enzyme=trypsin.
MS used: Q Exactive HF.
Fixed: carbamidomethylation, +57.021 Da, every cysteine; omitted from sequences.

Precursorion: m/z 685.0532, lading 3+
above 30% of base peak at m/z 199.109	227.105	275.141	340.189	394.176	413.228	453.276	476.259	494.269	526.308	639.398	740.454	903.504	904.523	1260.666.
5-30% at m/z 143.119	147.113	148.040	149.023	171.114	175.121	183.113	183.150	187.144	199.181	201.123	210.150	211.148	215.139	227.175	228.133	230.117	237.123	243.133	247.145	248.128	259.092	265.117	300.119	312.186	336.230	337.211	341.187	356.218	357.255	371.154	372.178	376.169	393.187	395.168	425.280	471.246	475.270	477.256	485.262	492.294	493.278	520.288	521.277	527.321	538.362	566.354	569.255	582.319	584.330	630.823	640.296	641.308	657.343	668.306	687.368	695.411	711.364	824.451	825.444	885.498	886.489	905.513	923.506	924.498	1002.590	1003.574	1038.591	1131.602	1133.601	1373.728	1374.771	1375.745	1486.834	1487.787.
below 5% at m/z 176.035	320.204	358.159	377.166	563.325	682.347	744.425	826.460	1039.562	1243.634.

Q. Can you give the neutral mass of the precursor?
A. The m/z less the proton mass (1.00728), all multiplied by 3, is 2052.138 Da.

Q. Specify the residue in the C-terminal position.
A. Arginine, R.

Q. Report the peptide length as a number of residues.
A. Length: 18 residues.

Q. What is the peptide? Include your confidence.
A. AGVPEILIEEVYTLLTHR (90%)

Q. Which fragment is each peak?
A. {"175.12": "y1", "413.23": "y3", "526.31": "y4", "639.40": "y5", "320.20": "y5(2+)", "740.45": "y6", "903.50": "y7", "1002.59": "y8", "1131.60": "y9", "1260.67": "y10", "630.82": "y10(2+)", "1373.73": "y11", "687.37": "y11(2+)", "1486.83": "y12", "228.13": "b3", "885.50": "y7-H2O", "886.49": "y7-NH3", "493.28": "y8-NH3(2+)", "1243.63": "y10-NH3", "904.52": "b9-H2O", "340.19": "int PEI", "356.22": "int EIL", "372.18": "int IEE", "453.28": "int PEIL", "471.25": "int IEEV", "485.26": "int LIEE", "566.35": "int PEILI"}

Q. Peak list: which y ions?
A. y1, y3, y4, y5, y6, y7, y8, y9, y10, y11 and y12.